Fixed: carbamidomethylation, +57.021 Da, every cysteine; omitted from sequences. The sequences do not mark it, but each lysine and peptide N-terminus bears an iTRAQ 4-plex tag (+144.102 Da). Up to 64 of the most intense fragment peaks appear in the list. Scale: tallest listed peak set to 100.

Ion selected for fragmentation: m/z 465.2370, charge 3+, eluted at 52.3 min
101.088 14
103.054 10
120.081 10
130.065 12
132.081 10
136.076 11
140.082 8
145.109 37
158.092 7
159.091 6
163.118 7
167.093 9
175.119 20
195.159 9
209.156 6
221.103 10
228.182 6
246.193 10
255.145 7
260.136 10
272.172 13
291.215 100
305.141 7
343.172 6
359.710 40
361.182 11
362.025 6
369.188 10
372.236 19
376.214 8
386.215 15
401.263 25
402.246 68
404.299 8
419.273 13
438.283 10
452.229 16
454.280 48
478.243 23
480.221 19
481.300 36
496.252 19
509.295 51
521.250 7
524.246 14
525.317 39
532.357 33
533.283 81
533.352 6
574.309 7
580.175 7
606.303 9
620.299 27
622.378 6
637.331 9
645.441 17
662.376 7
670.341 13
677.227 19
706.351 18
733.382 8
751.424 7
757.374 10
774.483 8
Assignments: F immonium 120.08 | Y immonium 136.08 | cleaved tag 145.11 | y1-NH3 158.09 | y1 175.12 | y2-NH3 255.15 | b1 260.14 | y2 272.17 | b2-H2O 343.17 | b2 361.18 | y3-NH3 369.19 | y3 386.22 | a3 496.25 | b3 524.25 | y4 533.28 | b4 637.33 | y5 670.34 | b5-H2O 706.35 | y6 757.37
Leading candidate: DTYLSHFNPR - high, 99%
Modified residues: only the fixed ones | Calculated mass: 1392.6908 Da | Precursor mass error: -1.2 ppm | Matched intensity: 28% | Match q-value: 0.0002 | Species: Homo sapiens | Neutral mass: 1392.689 Da | Order taken from the database: none

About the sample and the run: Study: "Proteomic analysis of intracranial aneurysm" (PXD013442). The sample comes from Homo sapiens. Recorded for this sample: material: brain vessel tissue; groups in itraq mix: control and three intracranial aneurysm subgroups (pooled). Digest: trypsin. Spectra from LTQ Orbitrap, fragmentation method HCD.